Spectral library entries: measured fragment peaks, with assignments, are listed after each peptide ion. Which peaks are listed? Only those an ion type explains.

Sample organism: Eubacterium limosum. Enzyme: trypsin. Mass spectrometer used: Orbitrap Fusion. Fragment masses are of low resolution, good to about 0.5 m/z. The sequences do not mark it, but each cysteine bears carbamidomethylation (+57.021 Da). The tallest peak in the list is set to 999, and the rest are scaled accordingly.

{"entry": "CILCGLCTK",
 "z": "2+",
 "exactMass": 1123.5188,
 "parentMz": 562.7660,
 "peaks": [[978.45, 51, "b8"], [852.50, 451, "y7 13C"], [851.44, 999, "y7"], [739.38, 184, "y6 13C"], [738.37, 565, "y6"], [717.36, 99, "b6"], [578.31, 197, "y5"], [553.71, 398, "p-H2O^2"], [547.20, 150, "b4"], [426.37, 290, "y7^2"], [409.22, 37, "y3 13C"], [408.31, 142, "y3"], [387.31, 193, "b3"], [274.13, 274, "b2"], [246.11, 455, "a2"]]}
ID confidence: 0.99

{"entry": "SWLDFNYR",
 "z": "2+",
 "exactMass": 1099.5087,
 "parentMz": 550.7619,
 "peaks": [[828.51, 467, "y6 13C"], [827.48, 999, "y6"], [763.31, 27, "b6"], [715.45, 149, "y5 13C"], [714.35, 417, "y5"], [650.26, 11, "b5 13C"], [649.31, 38, "b5"], [600.30, 32, "y4 13C"], [599.30, 113, "y4"], [542.07, 166, "p-H2O^2"], [503.31, 20, "b4 13C"], [502.42, 101, "b4"], [453.21, 10, "y3 13C"], [452.31, 55, "y3"], [388.39, 30, "b3 13C"], [387.20, 182, "b3"], [338.26, 43, "y2"], [274.21, 510, "b2"], [246.21, 159, "a2"]]}
ID confidence: 0.99

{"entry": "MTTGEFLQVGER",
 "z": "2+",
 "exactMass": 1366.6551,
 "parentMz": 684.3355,
 "peaks": [[1136.71, 117, "y10 13C"], [1135.65, 231, "y10"], [1034.52, 96, "y9"], [1008.47, 252, "b9 13C"], [1007.51, 411, "b9"], [977.56, 110, "y8"], [908.51, 276, "b8"], [849.49, 128, "y7 13C"], [848.62, 406, "y7"], [780.39, 171, "b7"], [762.47, 77, "b7-H2O"], [701.42, 226, "y6"], [675.52, 999, "p-H2O^2"], [650.25, 128, "b6-H2O 13C"], [649.35, 396, "b6-H2O"], [588.25, 498, "y5"], [568.40, 409, "y10^2"], [520.26, 111, "b5"], [461.34, 75, "y4 13C"], [460.34, 409, "y4"], [361.15, 373, "y3"], [304.18, 138, "y2"]]}
ID confidence: 0.99

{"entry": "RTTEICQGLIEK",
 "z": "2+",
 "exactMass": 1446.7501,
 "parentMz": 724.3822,
 "peaks": [[1302.62, 129, "b11 13C"], [1301.51, 326, "b11"], [1173.54, 248, "b10 13C"], [1172.47, 485, "b10"], [1060.46, 500, "b9 13C"], [1059.48, 725, "b9"], [1042.47, 127, "b9-NH3"], [946.45, 185, "b8"], [847.35, 115, "y7"], [830.39, 123, "y7-NH3"], [715.34, 999, "p-H2O^2"], [573.26, 119, "a5"], [488.30, 117, "b4"]]}
ID confidence: 0.98

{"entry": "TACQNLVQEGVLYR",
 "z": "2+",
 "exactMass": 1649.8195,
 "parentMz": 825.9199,
 "peaks": [[1477.64, 210, "b13 13C"], [1476.58, 389, "b13"], [1459.63, 105, "b13-NH3"], [1458.52, 53, "b13-H2O"], [1319.67, 83, "y11 13C"], [1318.70, 144, "y11"], [1314.56, 143, "b12 13C"], [1313.59, 340, "b12"], [1295.58, 92, "b12-H2O"], [1201.45, 298, "b11 13C"], [1200.48, 574, "b11"], [1191.56, 81, "y10 13C"], [1190.59, 249, "y10"], [1183.51, 183, "b11-NH3"], [1182.51, 140, "b11-H2O"], [1101.48, 94, "b10"], [1084.54, 70, "b10-NH3"], [1077.54, 117, "y9 13C"], [1076.61, 272, "y9"], [1044.48, 224, "b9"], [1027.41, 132, "b9-NH3"], [964.41, 393, "y8 13C"], [963.44, 915, "y8"], [915.45, 104, "b8"], [898.41, 57, "b8-NH3"], [865.43, 437, "y7 13C"], [864.48, 992, "y7"], [816.98, 635, "p-H2O^2"], [788.18, 85, "b7 13C"], [787.28, 373, "b7"], [771.21, 110, "b7-NH3 13C"], [770.32, 233, "b7-NH3"], [740.03, 999, "y12^2"], [737.33, 71, "y6 13C"], [736.41, 321, "y6"], [689.37, 57, "b6 13C"], [688.32, 291, "b6"], [671.18, 234, "b6-NH3"], [670.26, 130, "b6-H2O"], [608.30, 157, "y5 13C"], [607.29, 438, "y5"], [575.21, 72, "b5"], [558.21, 72, "b5-NH3"], [557.20, 55, "b5-H2O"], [550.42, 192, "y4"], [452.17, 114, "y3 13C"], [451.26, 766, "y3"], [338.09, 173, "y2"]]}
ID confidence: 0.99

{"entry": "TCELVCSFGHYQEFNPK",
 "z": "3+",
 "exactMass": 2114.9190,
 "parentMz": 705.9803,
 "peaks": [[1008.13, 30, "y16^2"], [928.20, 999, "y15^2"], [919.23, 93, "y15-H2O^2"], [863.67, 386, "y14^2"], [807.12, 363, "y13^2"], [757.58, 384, "y12^2"], [700.12, 44, "p-H2O^3"], [677.62, 84, "y11^2"], [672.67, 113, "y16^3"], [634.14, 41, "y10^2"], [603.36, 36, "b5"], [585.32, 21, "b5-H2O"], [560.54, 48, "y9^2"], [531.92, 20, "y8^2"], [504.27, 51, "b4"], [486.30, 20, "b4-H2O"], [391.11, 60, "b3"], [262.19, 91, "b2"]]}
ID confidence: 0.99